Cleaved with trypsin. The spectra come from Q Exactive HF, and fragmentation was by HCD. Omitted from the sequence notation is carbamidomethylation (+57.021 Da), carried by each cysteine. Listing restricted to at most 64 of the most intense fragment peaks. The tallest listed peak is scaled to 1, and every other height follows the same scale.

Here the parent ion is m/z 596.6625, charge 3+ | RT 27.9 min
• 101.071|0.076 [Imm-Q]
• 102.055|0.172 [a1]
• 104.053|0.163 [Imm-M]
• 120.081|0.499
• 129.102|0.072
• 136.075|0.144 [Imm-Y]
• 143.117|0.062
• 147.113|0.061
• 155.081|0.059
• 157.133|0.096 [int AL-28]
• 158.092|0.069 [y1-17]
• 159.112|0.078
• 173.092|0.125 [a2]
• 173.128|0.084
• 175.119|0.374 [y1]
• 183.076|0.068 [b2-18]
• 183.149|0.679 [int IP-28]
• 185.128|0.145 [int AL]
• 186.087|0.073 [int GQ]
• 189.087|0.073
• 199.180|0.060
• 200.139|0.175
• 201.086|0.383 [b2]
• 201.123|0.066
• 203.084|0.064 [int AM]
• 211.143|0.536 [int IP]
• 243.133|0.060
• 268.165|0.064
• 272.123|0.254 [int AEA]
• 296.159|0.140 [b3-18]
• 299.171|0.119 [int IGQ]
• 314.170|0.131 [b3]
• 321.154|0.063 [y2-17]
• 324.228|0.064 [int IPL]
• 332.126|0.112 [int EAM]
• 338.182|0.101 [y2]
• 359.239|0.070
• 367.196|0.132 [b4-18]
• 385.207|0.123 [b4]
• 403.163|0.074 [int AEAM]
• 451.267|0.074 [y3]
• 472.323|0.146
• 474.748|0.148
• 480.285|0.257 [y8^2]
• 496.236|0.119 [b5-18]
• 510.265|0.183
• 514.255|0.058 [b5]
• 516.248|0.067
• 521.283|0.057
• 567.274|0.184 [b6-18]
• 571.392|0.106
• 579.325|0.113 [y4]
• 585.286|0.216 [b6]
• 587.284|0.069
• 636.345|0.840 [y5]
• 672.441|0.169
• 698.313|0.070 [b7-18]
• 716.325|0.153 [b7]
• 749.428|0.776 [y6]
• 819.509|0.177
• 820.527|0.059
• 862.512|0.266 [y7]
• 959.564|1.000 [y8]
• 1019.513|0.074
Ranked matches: {"EALAEAMIPLIGQLYR": "confident"}
Modifications: none; Monoisotopic mass: 1786.9651 Da; Mass error: +0.3 ppm; Bond coverage: 14 of 15; Measured neutral mass: 1786.966 Da; Order not fixed by the main ion series: E1-A2